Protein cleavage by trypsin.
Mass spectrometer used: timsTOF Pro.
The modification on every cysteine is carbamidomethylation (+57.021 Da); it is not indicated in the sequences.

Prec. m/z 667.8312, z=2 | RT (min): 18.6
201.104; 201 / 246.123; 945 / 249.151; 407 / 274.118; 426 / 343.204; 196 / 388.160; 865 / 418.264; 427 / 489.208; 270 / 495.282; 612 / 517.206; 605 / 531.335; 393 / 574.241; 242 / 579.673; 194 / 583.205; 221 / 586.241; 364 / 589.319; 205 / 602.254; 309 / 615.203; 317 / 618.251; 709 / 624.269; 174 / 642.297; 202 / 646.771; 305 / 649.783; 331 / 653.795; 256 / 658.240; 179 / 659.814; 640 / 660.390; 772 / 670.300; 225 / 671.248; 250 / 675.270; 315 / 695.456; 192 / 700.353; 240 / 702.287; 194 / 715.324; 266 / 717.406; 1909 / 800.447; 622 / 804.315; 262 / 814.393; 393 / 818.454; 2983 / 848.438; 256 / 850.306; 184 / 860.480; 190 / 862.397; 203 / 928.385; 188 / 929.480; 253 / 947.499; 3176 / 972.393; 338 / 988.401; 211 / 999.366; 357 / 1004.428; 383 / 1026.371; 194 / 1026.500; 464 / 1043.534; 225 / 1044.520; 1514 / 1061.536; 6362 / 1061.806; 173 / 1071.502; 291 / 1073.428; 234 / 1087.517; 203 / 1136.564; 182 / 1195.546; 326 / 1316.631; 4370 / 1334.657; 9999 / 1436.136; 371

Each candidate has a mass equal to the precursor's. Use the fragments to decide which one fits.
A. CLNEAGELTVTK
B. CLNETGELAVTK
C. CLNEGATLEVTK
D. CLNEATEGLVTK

CLNETGELAVTK, listed as B.

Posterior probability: 99%
Ions assigned:
1334.657: precursor
1061.536: y10
947.499: y9
818.454: y8
717.406: y7
1044.520: y10-NH3
246.123: a2
388.160: b3
660.390: y6
618.251: b5
800.447: y8-H2O
517.206: b4
418.264: y4
274.118: b2
675.270: b6
489.208: a4
804.315: b7
929.480: y9-H2O
1043.534: y10-H2O
1087.517: b10
658.240: b6-NH3